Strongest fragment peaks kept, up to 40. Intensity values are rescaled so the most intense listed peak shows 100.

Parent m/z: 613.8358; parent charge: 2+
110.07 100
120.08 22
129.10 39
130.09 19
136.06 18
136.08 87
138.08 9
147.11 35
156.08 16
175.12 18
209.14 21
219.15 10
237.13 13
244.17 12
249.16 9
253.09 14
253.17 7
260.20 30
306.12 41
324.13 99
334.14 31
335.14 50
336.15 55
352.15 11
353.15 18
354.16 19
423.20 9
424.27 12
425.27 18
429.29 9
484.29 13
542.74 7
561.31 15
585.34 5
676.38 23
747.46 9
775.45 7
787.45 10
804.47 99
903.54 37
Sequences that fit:
1. ADHVGSFLRPK [99%]
PTMs: none
Calculated mass: 1225.6568 Da
Error: +0.2 ppm
Bonds covered: 5 of 10
Source protein: Methionine synthase (NCU10020, Q7S0I6)
Observed mass: 1225.657 Da
Assignments:
- imm H, 110.07
- imm F, 120.08
- y1-H2O, 129.10
- y1-NH3, 130.09
- y1, 147.11
- internal HV-CO, 209.14
- internal HV, 237.13
- y2, 244.17
- internal DH, 253.09
- b3-H2O, 306.12
- b3, 324.13
- b4, 423.20
- y6, 747.46
- y7-NH3, 787.45
- y7, 804.47
- y8, 903.54

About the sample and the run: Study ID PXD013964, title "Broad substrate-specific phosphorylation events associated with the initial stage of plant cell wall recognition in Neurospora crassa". Sample source (organism): Neurospora crassa. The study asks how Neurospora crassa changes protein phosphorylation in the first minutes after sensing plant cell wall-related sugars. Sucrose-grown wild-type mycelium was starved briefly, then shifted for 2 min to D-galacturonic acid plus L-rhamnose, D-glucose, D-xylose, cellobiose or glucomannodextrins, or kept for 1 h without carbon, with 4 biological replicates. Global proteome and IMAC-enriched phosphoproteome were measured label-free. Conditions of this sample: strain: FGSC 2489; genotype: wild type; medium: Vogel's salts, pre-grown on 2% sucrose; treatment: D-galacturonic acid + L-rhamnose; dose: 1 mM each; time: 2 minute. The protein sample was treated with trypsin for digestion. Data were collected on Q Exactive.